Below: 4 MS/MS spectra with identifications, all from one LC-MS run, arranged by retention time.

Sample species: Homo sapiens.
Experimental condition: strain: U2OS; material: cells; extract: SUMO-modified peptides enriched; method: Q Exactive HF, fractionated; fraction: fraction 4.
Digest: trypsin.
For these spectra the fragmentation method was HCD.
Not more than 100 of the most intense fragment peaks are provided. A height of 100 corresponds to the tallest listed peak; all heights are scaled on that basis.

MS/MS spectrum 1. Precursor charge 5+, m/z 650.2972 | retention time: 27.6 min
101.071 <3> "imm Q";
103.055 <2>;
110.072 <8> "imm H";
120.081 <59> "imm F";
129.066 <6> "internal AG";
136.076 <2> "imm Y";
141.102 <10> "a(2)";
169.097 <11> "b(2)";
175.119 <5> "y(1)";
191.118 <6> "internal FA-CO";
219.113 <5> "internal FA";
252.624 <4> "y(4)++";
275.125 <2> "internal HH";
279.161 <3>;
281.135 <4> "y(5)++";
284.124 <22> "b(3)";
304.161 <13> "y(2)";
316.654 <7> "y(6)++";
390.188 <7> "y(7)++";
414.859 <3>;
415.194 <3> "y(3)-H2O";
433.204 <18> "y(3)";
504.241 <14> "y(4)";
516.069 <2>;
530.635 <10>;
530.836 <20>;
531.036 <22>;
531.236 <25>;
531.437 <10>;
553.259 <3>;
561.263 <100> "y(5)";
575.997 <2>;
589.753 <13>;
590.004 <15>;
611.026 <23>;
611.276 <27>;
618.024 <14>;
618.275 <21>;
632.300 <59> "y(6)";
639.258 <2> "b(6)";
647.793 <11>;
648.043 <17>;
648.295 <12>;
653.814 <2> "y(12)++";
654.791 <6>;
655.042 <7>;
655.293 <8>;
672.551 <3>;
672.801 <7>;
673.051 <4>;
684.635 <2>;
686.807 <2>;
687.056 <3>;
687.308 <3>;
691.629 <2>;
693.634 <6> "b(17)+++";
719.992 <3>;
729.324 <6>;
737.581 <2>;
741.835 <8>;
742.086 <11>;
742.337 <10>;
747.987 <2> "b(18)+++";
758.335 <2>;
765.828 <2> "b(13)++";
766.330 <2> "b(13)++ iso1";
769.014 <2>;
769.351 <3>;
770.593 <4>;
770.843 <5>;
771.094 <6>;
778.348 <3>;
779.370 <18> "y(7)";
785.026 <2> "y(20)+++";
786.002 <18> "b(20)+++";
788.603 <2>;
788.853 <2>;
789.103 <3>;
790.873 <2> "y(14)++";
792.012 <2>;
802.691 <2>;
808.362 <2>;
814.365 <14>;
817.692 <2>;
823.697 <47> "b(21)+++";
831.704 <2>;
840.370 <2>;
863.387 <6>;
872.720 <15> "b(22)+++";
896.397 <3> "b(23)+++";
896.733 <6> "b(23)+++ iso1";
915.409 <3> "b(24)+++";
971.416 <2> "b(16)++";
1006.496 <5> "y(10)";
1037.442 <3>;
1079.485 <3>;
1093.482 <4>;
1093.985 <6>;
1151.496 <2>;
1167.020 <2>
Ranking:
#1 PADPEEQQSHHHHHHHHYGGLFAGAEER	99%
Molecular formula: C140H191N49O43
Species: Homo sapiens
Neutral mass: 3246.450 Da
Order taken from the database: P1-A2, P4-E6, S9-H13

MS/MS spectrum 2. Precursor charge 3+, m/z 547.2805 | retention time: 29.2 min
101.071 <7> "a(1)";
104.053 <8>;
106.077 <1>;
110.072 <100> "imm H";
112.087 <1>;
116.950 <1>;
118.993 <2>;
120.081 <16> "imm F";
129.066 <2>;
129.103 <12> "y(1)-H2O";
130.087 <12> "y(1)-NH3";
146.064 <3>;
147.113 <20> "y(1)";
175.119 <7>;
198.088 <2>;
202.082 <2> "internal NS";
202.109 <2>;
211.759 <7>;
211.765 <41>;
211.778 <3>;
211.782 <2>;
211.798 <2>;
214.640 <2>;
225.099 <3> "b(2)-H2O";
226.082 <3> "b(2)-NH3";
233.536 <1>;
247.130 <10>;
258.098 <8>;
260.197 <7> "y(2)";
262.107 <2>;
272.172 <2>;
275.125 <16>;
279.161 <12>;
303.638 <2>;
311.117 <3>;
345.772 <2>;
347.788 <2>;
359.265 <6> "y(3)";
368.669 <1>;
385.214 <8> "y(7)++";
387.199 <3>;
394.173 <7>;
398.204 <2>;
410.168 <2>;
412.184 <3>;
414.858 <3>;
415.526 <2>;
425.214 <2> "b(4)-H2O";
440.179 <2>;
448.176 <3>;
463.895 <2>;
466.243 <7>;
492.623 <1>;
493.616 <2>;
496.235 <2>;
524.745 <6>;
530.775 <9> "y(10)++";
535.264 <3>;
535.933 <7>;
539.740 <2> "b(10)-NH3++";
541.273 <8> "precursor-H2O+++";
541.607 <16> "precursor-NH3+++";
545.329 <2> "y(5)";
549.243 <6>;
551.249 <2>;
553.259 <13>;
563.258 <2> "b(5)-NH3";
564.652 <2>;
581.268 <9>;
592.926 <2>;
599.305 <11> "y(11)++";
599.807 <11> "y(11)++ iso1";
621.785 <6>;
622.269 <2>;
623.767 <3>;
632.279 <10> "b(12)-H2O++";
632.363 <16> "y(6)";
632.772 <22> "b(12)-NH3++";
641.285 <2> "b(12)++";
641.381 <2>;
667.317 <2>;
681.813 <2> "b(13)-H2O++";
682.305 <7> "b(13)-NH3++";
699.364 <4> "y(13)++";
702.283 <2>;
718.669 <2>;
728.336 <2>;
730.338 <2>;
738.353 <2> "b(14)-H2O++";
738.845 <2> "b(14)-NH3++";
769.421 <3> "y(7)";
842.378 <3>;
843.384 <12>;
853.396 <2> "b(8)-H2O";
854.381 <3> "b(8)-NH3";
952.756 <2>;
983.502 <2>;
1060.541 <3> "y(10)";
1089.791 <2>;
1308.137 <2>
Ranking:
#1 QNSLHGSFHSADVLK	99%
Molecular formula: C71H110N22O23
Species: Homo sapiens
Neutral mass: 1638.820 Da
Order taken from the database: Q1-N2, S3-L4, G6-F8, A11-D12

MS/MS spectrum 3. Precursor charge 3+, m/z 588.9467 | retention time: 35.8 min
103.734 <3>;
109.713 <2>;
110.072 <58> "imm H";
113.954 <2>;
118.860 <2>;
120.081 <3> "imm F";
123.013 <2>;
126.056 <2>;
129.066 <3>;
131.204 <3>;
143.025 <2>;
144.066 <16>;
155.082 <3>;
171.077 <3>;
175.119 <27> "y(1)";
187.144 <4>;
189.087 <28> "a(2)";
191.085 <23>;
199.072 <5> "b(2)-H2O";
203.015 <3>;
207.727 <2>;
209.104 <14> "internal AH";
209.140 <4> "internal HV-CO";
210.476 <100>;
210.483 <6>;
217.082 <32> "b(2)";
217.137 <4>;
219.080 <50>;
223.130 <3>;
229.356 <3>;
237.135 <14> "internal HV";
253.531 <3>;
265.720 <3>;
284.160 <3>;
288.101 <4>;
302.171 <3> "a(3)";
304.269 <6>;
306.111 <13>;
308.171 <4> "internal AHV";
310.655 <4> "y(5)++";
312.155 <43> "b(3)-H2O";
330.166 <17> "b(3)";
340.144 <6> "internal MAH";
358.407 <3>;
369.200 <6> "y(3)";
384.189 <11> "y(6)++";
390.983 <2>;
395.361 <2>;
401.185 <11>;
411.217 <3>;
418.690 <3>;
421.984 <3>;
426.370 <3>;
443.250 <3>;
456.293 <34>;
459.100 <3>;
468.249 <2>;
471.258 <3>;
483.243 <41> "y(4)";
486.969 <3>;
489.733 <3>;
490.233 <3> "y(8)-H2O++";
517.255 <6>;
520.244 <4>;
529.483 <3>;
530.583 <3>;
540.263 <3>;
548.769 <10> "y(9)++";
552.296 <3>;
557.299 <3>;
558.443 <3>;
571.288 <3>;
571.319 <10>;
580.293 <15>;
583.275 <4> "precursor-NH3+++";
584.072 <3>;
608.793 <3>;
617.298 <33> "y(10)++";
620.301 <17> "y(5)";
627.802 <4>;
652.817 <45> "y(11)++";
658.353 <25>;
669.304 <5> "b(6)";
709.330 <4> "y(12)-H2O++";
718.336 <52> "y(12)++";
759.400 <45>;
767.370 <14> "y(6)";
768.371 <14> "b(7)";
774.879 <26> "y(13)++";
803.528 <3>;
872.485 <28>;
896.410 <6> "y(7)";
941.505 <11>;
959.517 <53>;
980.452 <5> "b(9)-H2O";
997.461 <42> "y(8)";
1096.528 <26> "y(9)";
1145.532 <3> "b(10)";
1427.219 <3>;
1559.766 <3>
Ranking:
#1 DTIMAHVTEFHNGHR	99%
Molecular formula: C75H113N25O23S
Species: Homo sapiens
Neutral mass: 1763.818 Da
Order taken from the database: D1-T2, G13-H14

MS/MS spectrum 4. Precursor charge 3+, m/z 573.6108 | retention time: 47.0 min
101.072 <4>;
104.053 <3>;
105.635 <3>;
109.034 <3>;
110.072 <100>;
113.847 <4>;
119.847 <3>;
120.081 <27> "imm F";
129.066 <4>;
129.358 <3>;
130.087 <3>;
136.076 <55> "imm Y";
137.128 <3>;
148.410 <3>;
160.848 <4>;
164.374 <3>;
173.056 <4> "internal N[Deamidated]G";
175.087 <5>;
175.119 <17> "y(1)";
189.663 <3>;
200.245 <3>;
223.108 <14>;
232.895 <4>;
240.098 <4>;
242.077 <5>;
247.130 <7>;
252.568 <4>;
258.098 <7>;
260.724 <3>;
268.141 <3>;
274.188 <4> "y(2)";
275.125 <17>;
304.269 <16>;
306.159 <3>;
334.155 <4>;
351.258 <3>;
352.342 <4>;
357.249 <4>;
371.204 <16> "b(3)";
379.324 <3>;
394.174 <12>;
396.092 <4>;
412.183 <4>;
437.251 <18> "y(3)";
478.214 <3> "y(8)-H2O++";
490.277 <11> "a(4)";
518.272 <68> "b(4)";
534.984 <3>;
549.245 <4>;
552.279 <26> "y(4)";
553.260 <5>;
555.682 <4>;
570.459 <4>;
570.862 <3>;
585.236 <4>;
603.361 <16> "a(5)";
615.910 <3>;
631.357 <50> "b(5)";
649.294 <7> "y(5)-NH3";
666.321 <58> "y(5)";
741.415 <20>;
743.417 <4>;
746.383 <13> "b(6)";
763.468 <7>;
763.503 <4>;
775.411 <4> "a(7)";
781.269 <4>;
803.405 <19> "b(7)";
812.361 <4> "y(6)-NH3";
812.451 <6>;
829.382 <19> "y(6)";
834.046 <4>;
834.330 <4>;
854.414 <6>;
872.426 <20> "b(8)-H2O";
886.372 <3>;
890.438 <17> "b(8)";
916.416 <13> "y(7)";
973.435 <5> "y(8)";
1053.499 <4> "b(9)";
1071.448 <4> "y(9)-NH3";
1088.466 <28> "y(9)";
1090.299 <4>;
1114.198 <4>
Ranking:
#1 RDVFLN[Deamidated]GSYNDYVR	99%
Molecular formula: C76H111N21O25
Species: Homo sapiens
Neutral mass: 1717.811 Da
Order taken from the database: R1-V3